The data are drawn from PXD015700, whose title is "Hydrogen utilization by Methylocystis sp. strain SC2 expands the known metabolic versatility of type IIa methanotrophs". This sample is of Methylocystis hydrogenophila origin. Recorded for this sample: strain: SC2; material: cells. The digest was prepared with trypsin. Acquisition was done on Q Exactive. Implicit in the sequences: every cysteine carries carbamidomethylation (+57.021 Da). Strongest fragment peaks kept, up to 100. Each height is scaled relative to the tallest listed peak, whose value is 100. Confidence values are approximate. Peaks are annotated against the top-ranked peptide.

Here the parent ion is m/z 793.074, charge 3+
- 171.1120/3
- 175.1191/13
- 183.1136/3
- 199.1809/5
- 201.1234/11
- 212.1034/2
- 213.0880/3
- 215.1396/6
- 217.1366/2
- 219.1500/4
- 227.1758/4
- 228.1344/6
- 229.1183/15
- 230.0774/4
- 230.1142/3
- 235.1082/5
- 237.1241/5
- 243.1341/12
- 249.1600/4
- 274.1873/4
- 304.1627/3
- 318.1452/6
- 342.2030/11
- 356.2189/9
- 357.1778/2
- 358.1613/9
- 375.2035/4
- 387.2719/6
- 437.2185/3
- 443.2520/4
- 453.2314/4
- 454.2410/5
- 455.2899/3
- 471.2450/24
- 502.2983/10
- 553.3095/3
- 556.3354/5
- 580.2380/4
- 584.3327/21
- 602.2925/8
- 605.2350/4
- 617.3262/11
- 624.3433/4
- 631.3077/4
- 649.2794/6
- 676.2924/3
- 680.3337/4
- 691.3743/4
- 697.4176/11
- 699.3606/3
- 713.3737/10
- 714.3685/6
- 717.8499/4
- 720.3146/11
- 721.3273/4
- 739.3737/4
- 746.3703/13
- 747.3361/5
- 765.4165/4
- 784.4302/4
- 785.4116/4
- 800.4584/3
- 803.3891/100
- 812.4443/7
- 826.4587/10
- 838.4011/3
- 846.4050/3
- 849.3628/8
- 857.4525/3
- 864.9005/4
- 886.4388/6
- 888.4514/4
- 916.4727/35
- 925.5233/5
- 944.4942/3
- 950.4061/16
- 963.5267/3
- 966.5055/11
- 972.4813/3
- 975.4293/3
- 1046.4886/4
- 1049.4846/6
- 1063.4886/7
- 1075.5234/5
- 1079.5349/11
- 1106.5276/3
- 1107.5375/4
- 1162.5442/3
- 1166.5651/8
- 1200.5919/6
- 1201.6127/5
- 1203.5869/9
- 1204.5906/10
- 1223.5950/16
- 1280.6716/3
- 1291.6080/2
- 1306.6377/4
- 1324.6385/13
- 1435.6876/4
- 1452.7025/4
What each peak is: int. LG = 171.11; y1 = 175.12; int. LI-CO = 199.18; a2 = 201.12; int. QT-H2O = 212.10; int. LE-CO = 215.14; int. LI = 227.18; int. VQ = 228.13; b2 = 229.12; int. QT = 230.11; int. LE = 243.13; y2 = 274.19; b3 = 342.20; int. LEL = 356.22; int. EVQ = 357.18; int. DLE = 358.16; y3 = 387.27; a4 = 443.25; b4-H2O = 453.23; int. LIEV = 455.29; b4 = 471.25; y4 = 502.30; a5 = 556.34; b5 = 584.33; y5 = 617.33; b6 = 697.42; y13-H2O^2 = 717.85; y6 = 746.37; y7 = 803.39; b7 = 826.46; y16-H2O^2 = 888.45; y8 = 916.47; b8 = 925.52; y9 = 1079.53; y10 = 1166.57; y11 = 1223.60; b12-H2O = 1280.67; y12-H2O = 1306.64; y12 = 1324.64; y13 = 1452.70
Suggested sequence: IDLELIEVQTGSYLGEDDIVR, 0.99
Molecular formula: C104H169N25O38
Monoisotopic mass: 2376.2060 Da
Explained intensity: 60%
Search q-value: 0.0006